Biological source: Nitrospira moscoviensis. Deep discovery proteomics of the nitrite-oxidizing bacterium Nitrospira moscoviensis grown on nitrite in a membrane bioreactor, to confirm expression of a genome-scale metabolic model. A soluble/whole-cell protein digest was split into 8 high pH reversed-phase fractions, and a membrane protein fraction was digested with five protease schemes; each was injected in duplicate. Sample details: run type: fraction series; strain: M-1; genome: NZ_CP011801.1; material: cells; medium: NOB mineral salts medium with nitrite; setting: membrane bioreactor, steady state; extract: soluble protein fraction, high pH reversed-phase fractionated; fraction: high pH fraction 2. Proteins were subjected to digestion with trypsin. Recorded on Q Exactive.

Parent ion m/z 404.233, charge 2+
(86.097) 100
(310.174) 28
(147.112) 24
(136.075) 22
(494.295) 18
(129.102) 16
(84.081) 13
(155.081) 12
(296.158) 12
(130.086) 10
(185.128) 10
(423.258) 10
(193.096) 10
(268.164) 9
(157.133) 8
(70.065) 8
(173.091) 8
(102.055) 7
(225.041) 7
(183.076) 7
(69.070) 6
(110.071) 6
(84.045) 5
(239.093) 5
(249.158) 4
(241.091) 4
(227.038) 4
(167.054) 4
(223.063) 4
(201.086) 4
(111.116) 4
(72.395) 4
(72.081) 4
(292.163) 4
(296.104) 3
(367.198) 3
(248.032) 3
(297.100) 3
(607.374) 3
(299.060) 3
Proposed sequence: EAIALYK
Probability: 0.99
Mods: none | Matched intensity: 74% | Bonds covered: 5 of 6 | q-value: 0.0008 | Measured neutral mass: 806.451 Da
Interpreted peaks:
84.045  imm(E-H2O)
84.081  imm(K-NH3)
86.097  imm(L/I)
102.055  a1
129.102  y1-H2O
130.086  y1-NH3
136.075  imm(Y)
147.112  y1
157.133  int(AI-CO)
173.091  a2
183.076  b2-H2O
185.128  int(AI)
201.086  b2
292.163  y2-H2O
296.158  b3-H2O
310.174  y2
367.198  b4-H2O
423.258  y3
494.295  y4
607.374  y5